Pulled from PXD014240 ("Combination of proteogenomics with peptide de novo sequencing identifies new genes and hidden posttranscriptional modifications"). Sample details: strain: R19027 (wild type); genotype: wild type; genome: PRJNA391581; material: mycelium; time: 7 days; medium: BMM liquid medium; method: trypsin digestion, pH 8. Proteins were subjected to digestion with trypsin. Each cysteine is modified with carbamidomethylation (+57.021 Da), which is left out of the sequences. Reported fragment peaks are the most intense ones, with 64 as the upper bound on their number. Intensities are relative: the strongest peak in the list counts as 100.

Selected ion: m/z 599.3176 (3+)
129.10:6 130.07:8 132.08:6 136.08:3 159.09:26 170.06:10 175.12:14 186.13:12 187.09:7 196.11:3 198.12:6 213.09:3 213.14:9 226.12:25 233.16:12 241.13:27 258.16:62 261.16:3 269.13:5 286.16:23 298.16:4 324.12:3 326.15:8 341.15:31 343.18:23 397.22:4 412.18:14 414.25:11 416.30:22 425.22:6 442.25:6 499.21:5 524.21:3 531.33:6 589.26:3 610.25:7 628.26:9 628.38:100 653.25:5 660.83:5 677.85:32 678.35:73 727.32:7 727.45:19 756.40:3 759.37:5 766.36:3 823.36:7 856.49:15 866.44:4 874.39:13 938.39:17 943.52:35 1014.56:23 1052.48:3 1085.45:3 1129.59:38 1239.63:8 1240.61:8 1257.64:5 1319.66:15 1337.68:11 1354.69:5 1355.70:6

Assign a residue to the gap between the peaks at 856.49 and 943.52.
The two peaks differ by 87.03; this matches serine (S), residue mass 87.03.

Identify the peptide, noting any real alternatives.
WVGVPQDASEVPDLKR
ID confidence: 99%

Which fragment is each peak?
159.09 (Imm-W) | 175.12 (y1) | 198.12 (internal-PQ-28) | 213.09 (internal-PD) | 226.12 (internal-PQ) | 258.16 (a2) | 286.16 (b2) | 341.15 (internal-PQD) | 343.18 (b3) | 412.18 (internal-PQDA) | 414.25 (a4) | 416.30 (y3) | 442.25 (b4) | 499.21 (internal-PQDAS) | 531.33 (y4) | 628.26 (internal-PQDASE) | 628.38 (y5) | 677.85 (y12^2+) | 727.45 (y6) | 856.49 (y7) | 943.52 (y8) | 1014.56 (y9) | 1052.48 (b10-17) | 1129.59 (y10) | 1239.63 (y11-18) | 1257.64 (y11) | 1354.69 (y12) | 1355.70 (y12 isotope)
Probable second peptide in the scan: LFDGLEDSM(ox)R (2+), giving 261.16 (b2) | 524.21 (y4) | 653.25 (y5) | 823.36 (y7) | 938.39 (y8) | 1085.45 (y9)